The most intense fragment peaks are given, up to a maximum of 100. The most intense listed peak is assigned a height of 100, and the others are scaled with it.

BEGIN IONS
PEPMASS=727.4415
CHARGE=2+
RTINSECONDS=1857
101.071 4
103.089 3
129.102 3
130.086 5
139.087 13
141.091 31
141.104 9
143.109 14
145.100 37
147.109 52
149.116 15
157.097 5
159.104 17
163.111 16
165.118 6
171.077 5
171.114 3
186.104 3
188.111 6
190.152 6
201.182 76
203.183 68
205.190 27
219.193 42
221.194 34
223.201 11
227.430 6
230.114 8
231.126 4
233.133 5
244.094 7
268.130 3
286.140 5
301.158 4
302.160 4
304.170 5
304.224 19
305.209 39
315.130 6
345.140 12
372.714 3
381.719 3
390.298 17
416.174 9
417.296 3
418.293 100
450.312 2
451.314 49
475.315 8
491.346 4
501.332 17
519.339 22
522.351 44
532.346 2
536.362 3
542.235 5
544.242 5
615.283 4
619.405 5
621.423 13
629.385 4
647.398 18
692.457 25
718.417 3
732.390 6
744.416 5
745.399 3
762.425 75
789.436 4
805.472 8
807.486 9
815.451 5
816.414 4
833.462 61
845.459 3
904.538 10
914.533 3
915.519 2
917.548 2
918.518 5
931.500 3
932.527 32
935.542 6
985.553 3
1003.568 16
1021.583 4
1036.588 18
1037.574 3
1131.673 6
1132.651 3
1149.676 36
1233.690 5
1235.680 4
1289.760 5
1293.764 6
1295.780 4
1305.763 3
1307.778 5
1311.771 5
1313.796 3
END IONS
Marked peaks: 451.31 -> y1; 522.35 -> y2; 621.42 -> y3; 692.46 -> y4; 807.49 -> y5; 935.54 -> y6; 1036.59 -> y7; 418.29 -> b1; 519.34 -> b2; 647.40 -> b3; 762.43 -> b4; 833.46 -> b5; 932.53 -> b6; 1003.57 -> b7; 918.52 -> y6-NH3; 501.33 -> b2-H2O; 629.39 -> b3-H2O; 744.42 -> b4-H2O; 745.40 -> b4-NH3; 815.45 -> b5-H2O; 985.55 -> b7-H2O; 390.30 -> a1; 491.35 -> a2; 619.41 -> a3; 805.47 -> a5; 904.54 -> a6; 230.11 -> TQ internal; 244.09 -> QD internal; 286.14 -> DAV internal; 315.13 -> QDA internal; 345.14 -> TQD internal; 416.17 -> TQDA internal; 101.07 -> immonium Q; 305.21 -> tag ion
ID: [iTRAQ8plex]-LTQDAVAK[iTRAQ8plex], 99%
Modified residues: an iTRAQ 8-plex tag on the N-terminus and an iTRAQ 8-plex tag on K8 | Elemental formula: C50[13C]14H112N16[15N]2O19 | Monoisotopic mass: 1452.8762 Da | Mass error: -5.3 ppm | Bonds covered: 7 of 7 | Observed mass: 1452.868 Da | Order taken from the database: none

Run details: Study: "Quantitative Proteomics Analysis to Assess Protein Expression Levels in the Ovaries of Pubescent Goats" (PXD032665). The sample comes from Capra hircus. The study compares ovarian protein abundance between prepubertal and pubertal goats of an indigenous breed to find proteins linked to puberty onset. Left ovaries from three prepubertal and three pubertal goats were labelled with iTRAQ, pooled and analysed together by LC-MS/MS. Conditions of this sample: strain: Anhui white goat; material: ovary; itraq mix: prepubertal and pubertal ovaries. Proteolysis: trypsin. Note that the instrument was Q Exactive HF.